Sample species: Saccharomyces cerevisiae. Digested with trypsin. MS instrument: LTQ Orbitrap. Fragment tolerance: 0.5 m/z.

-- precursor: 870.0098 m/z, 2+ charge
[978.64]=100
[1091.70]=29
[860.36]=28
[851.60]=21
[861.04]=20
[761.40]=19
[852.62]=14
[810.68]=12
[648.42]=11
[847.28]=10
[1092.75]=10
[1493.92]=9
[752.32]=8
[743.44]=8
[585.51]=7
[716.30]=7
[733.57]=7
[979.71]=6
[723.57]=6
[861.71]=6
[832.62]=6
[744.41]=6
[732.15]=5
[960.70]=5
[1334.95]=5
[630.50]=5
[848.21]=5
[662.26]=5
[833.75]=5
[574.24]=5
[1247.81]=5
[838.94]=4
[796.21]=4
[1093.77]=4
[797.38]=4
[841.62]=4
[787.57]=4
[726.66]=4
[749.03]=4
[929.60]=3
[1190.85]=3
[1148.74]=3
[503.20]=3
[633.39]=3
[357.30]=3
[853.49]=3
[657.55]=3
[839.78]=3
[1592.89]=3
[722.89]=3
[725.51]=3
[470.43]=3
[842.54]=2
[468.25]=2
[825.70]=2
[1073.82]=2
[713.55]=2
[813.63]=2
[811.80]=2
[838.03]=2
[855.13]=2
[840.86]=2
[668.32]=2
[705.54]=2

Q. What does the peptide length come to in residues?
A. It contains 16 residues.

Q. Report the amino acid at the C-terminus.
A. Lysine [K].

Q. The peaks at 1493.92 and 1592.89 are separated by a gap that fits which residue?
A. Observed 98.97, residue mass 99.07, matched to valine (V).

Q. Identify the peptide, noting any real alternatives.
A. IYQSGVIPAPKPIEVK (0.99)

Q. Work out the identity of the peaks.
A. 357.30 [y3-H2O], 470.43 [y4-H2O], 585.51 [y5], 630.50 [b6-H2O], 648.42 [b6], 713.55 [y6], 732.15 [y14++], 733.57 [a7], 743.44 [b7-H2O], 761.40 [b7], 810.68 [y7], 811.80 [y7 M+1], 813.63 [y15++], 841.62 [b8-NH3], 842.54 [b8-NH3 M+1], 861.04 [prec-H2O++], 929.60 [b9], 960.70 [y9-H2O], 978.64 [y9], 979.71 [y9 M+1], 1073.82 [y10-H2O], 1091.70 [y10], 1092.75 [y10 M+1], 1190.85 [y11], 1247.81 [y12], 1334.95 [y13], 1493.92 [b14], 1592.89 [b15]

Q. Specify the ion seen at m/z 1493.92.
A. m/z 1493.92 is b14: the first 14 residues (IYQSGVIPAPKPIE), charge 1+.

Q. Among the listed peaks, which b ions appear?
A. b6, b7, b9, b14 and b15.